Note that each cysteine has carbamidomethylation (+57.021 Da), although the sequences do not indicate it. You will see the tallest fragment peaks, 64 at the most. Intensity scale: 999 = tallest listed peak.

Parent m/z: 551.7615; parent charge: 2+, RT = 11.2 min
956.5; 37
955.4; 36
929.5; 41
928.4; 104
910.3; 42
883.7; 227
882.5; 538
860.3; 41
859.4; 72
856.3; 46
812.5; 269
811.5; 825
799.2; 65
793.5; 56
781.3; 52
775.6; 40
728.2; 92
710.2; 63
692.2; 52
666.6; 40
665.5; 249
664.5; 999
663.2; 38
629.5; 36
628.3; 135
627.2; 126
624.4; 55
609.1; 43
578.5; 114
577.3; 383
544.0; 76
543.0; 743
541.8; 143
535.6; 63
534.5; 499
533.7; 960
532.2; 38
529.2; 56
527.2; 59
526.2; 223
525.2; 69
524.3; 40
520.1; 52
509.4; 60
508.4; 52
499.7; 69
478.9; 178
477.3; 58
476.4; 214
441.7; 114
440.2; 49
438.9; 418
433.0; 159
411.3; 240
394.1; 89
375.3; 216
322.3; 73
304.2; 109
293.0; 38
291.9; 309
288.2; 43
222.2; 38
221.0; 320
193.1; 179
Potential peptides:
1. GYAFSTTAER (secure)
Mods: none; Chemical formula: C48H71N13O17; Explained intensity: 65%; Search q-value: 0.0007; Measured neutral mass: 1101.508 Da; Stretches of unproven order: G1-Y2
Matched peaks: 193.1: a2, 221.0: b2, 291.9: b3, 304.2: y2, 375.3: y3, 411.3: a4, 433.0: y8-H2O^2, 441.7: y8^2, 476.4: y4, 477.3: y4+i, 508.4: b5-H2O, 526.2: b5, 527.2: b5+i, 543.0: precursor-H2O^2, 577.3: y5, 578.5: y5+i, 627.2: b6, 664.5: y6, 665.5: y6+i, 710.2: b7-H2O, 728.2: b7, 781.3: b8-H2O, 793.5: y7-H2O, 811.5: y7, 812.5: y7+i, 882.5: y8, 883.7: y8+i, 928.4: b9, 929.5: b9+i

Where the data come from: Microbial isolates from water of two industrial radionuclide storage pools were cultured and identified by tandem mass spectrometry proteotyping (phylopeptidomics). Each isolate proteome was analysed to determine its taxonomy, with no experimental comparison between conditions. Enzymatic digestion was performed using trypsin. Instrument = LTQ Orbitrap. The fragment scans are low resolution (about ±0.5 m/z).